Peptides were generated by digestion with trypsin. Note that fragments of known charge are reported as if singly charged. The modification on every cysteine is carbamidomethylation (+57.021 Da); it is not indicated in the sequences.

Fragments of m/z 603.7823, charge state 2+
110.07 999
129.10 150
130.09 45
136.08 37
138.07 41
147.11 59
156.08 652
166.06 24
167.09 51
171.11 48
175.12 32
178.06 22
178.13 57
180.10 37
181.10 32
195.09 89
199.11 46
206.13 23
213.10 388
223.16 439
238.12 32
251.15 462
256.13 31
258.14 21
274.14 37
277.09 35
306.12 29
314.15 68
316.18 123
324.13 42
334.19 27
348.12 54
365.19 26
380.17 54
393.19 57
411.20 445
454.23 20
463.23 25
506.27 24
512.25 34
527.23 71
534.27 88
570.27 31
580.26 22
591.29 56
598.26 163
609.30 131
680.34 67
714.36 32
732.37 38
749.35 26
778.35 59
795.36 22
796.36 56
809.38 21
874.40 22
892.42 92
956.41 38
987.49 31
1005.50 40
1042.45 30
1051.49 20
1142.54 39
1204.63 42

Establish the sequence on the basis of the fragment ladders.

Neutral mass 1205.550 Da (precursor m/z 603.7823, 2+).

Starting from water plus a proton (19.018), the y series reads from the C-terminus:
y1 156.08: +137.06 = H
y2 213.10: +57.02 = G
y3 314.15: +101.05 = T
y4 411.20: +97.05 = P
y5 512.25: +101.05 = T
y6 609.30: +97.05 = P
y7 680.34: +71.04 = A
y8 809.38: +129.04 = E
y9 956.41: +147.03 = M(+15.99)
Beyond the last y ion, up to the whole peptide (MH+): 250.15 = a gap that could be H + L/I

From the N-terminus, the b series, with one proton (1.007) as its origin:
b2 251.15: +250.14 = a gap that could be H + L/I
b4 527.23: +276.08 = a gap that could be E + M(+15.99)
b5 598.26: +71.03 = A
b7 796.36: +198.10 = a gap that could be P + T
b(n) 1051.49: +255.13 = a gap (residues unknown)
Gap from the last b ion to MH+ - H2O: 137.06 = H

Partial sequence: [250.14 Da]M[Oxidation]EAPTPTGH.

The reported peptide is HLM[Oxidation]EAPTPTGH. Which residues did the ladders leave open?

- HL: calculated 250.143, observed 250.14
Total: 1205.550 Da calculated, 1205.550 Da from the precursor.

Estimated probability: 0.99
Fragment annotation:
156.08	y1
213.10	y2
314.15	y3
411.20	y4
512.25	y5
609.30	y6
680.34	y7
809.38	y8
956.41	y9
251.15	b2
527.23	b4
598.26	b5
796.36	b7
1051.49	b10
138.07	y1-H2O
195.09	y2-H2O
393.19	y4-H2O
591.29	y6-H2O
892.42	y9-CH4SO
1005.50	y10-CH4SO
334.19	b3-CH4SO
380.17	b3-H2O
463.23	b4-CH4SO
534.27	b5-CH4SO
580.26	b5-H2O
732.37	b7-CH4SO
778.35	b7-H2O
987.49	b10-CH4SO
223.16	a2
570.27	a5
171.11	int PT-CO
181.10	int PT-H2O
199.11	int PT
238.12	int PTG-H2O
256.13	int PTG
277.09	int M[Oxidation]E
348.12	int M[Oxidation]EA
454.23	int PTPTG
110.07	immonium H